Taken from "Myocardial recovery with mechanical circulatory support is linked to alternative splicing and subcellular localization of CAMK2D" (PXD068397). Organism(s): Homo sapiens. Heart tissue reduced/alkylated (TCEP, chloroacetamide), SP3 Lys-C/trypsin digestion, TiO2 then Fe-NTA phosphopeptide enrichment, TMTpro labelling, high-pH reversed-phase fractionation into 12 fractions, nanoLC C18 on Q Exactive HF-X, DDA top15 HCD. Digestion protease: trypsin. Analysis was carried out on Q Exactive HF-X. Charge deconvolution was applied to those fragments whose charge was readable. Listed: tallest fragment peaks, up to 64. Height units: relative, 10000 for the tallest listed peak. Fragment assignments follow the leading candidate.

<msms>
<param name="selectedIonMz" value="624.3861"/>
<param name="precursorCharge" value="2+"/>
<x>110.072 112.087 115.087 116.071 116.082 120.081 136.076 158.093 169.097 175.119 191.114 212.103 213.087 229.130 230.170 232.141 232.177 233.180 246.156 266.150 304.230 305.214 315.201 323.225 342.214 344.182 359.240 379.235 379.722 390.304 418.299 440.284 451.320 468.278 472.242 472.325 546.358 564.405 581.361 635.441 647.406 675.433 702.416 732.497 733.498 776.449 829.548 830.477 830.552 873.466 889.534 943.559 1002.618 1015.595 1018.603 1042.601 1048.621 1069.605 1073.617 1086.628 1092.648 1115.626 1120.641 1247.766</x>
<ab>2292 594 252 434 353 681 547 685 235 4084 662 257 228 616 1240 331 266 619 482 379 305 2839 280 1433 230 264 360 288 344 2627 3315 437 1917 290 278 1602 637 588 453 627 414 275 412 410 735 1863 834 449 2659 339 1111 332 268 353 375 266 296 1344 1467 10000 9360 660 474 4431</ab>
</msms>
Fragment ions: y1 +R = 175.119, y2 +A = 246.156, y3 +L = 359.240, y4 +L = 472.325, y6 +TE = 702.416, y7 +Q = 830.477, b1 +(+304.21)-L = 418.299, b2 +Q = 546.358, b3 +T = 647.406, b4 +E = 776.449, b5 +L = 889.534, b6 +L = 1002.618, y1-NH3 = 158.093, y2-NH3 = 229.130, y3-NH3 = 342.214, a1 = 390.304, precursor = 1247.766, internal TEL = 344.182, internal QTEL = 472.242, Imm-R-NH3 = 112.087, cleaved tag = 305.214
Likeliest peptide: (+304.21)-LQTELLAR
Probability correct: 99%
Mods: a TMTpro tag on the N-terminus | Elemental formula: C49[13C]7H99N13[15N]2O16 | Theoretical neutral mass: 1246.7570 Da | Intensity explained: 38% | Bond coverage: 7 of 7 | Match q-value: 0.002 | Taxon: Homo sapiens | Neutral mass: 1246.758 Da